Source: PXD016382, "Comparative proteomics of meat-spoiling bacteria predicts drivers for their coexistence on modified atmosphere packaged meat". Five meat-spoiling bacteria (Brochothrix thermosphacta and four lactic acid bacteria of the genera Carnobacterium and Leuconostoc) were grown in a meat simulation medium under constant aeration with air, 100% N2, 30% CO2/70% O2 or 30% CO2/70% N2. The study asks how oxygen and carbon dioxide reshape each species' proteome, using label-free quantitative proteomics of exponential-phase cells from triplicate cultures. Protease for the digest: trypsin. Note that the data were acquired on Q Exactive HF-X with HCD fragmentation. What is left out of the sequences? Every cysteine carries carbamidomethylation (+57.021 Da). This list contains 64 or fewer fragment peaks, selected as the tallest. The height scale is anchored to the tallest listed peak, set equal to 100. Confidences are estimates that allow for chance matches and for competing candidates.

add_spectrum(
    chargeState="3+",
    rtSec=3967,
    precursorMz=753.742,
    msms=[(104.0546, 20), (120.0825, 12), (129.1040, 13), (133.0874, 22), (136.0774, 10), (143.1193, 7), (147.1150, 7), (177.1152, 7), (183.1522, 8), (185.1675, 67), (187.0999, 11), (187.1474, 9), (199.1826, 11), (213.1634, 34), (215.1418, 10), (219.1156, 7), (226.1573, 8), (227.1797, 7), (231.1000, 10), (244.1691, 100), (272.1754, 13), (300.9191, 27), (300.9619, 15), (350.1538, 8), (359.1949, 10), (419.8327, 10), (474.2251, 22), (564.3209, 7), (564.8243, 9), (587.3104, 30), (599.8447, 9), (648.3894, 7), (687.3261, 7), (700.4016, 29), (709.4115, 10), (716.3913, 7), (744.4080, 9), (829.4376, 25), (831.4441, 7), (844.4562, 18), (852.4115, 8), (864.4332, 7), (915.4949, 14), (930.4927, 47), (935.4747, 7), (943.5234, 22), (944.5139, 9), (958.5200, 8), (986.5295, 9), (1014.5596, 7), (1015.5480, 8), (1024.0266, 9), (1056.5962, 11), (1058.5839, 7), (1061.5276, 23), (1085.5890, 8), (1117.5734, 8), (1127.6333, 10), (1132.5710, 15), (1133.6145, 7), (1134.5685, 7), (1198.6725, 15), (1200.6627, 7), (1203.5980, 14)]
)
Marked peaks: 244.1691: y2, 185.1675: a2, 930.4927: y8, 213.1634: b2, 587.3104: y5, 700.4016: y6, 829.4376: y7, 1061.5276: y9, 943.5234: b9, 474.2251: y4, 104.0546: immonium M, 844.4562: b8, 1132.5710: y10, 1198.6725: b12, 1203.5980: y11, 129.1040: y1-H2O, 1056.5962: b10, 199.1826: int(LL-CO), 359.1949: y3, 1127.6333: b11, 231.1000: int(TE), 564.8243: b11++ M+1, 1024.0266: y19++, 599.8447: b12++, 986.5295: y18-H2O++, 226.1573: y2-H2O, 147.1150: y1, 564.3209: b11++, 227.1797: int(LL)
Interpretation: LVGTETKDVLAAMTELLDDPK (99%)
Elemental formula: C98H167N23O35S; Monoisotopic mass: 2258.1716 Da; Intensity explained: 65%; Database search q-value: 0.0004; Species: Carnobacterium divergens; Measured neutral mass: 2258.204 Da